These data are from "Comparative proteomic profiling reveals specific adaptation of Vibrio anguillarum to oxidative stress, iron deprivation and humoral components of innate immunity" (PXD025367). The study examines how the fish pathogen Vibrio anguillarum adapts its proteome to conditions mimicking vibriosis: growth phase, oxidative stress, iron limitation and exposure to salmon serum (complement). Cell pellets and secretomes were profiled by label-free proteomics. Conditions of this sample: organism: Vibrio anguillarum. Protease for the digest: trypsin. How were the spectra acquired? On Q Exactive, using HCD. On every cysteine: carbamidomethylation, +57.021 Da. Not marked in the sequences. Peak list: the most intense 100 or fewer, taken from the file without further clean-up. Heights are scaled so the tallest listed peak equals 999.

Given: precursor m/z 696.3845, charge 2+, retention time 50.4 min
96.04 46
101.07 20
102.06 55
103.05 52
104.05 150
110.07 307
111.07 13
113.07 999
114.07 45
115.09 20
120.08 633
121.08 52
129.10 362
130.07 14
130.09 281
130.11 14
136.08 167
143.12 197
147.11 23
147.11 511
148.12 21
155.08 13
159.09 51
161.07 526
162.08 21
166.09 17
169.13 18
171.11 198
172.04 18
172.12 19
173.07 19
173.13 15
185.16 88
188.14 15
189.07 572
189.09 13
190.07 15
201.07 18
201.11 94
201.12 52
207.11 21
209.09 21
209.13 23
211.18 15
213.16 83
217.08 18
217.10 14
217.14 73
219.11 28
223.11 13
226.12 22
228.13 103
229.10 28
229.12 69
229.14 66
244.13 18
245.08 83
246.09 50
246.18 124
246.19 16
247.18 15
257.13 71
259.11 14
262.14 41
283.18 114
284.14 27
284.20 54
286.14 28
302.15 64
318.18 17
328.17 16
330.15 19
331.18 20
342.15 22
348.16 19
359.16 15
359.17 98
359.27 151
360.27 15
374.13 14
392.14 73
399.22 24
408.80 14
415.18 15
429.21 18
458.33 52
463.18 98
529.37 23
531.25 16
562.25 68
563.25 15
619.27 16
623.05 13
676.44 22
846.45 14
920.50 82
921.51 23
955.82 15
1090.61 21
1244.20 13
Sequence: GMLGLDEFAVLVK
Probability correct: 50%
Runners-up: GMIGIDEFAVLVK [50%]
I/L variants: identical fragment masses.
Observed mass: 1390.754 Da
Ions assigned under the best match:
y1 +K 147.11
y2 +V 246.18
y3 +L 359.27
y4 +V 458.33
y5 +A 529.37
y6 +F 676.44
y8 +DE 920.50
y10 +GL 1090.61
b2 +GM 189.07
b3 +L 302.15
b4 +G 359.17
y1-18 129.10
y1-17 130.09
b3-18 284.14
a2 161.07
a4 331.18
internal-LG-28 143.12
internal-LG 171.11
internal-VL-28 185.16
internal-LD-28 201.12
internal-VL 213.16
internal-DE-28 217.08
internal-FA 219.11
internal-LD 229.12
internal-DE 245.08
internal-LGL 284.20
internal-GLD 286.14
internal-FAV 318.18
internal-EFA-18 330.15
internal-EFA 348.16
internal-DEF-18 374.13
internal-DEF 392.14
internal-LGLD 399.22
internal-GLDE 415.18
internal-DEFA 463.18
Imm-E 102.06
Imm-M 104.05
Imm-F 120.08
Imm-F M+1 121.08
y1-18 M+1 130.11
y1 M+1 148.12
a2 M+1 162.08
internal-LG M+1 172.12
b2 M+1 190.07
y2 M+1 247.18
y3 M+1 360.27
y8 M+1 921.51